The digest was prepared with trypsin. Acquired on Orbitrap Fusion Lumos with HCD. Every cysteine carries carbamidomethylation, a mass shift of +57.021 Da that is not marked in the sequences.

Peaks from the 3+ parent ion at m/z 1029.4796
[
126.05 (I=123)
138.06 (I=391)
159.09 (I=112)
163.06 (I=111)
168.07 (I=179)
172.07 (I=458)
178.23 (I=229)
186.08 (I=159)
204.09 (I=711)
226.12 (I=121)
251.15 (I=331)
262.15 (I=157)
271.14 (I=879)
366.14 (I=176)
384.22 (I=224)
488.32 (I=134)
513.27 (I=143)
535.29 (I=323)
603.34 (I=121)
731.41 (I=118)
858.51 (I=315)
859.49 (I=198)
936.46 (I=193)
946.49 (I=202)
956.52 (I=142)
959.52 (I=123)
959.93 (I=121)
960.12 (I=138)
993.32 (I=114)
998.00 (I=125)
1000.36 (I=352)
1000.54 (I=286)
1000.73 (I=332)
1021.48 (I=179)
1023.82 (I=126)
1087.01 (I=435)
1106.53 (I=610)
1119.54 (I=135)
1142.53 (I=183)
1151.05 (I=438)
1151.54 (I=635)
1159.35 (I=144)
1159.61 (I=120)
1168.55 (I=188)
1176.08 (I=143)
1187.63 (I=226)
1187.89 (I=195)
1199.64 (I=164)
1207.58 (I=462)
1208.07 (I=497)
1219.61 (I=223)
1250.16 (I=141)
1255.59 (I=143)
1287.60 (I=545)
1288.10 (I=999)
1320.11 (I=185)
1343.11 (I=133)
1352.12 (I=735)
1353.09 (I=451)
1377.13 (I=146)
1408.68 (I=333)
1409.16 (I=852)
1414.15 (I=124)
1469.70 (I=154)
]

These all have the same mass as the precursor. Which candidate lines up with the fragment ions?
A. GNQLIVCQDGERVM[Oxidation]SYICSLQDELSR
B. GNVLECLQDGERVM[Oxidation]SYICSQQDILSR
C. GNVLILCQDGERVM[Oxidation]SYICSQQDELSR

It is B, GNVLECLQDGERVM[Oxidation]SYICSQQDILSR.

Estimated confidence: 0.90
Interpreted peaks: y21²⁺ 13C 1288.10, b3 271.14, y22²⁺ 1352.12, y9 1106.53, y21²⁺ 1287.60, y20²⁺ 1207.58, b2 172.07, y19²⁺ 1151.05, y18²⁺ 1087.01, b4 384.22, y10 1219.61, y8 946.49, y15²⁺ 936.46, y22-CH4SO²⁺ 1320.11, y19-NH3²⁺ 1142.53, y2 262.15, y12 1469.70, b5 513.27, y21-CH4SO²⁺ 1255.59, y4 488.32, y22-H2O²⁺ 1343.11, p-NH3³⁺ 1023.82, y5 603.34, y6 731.41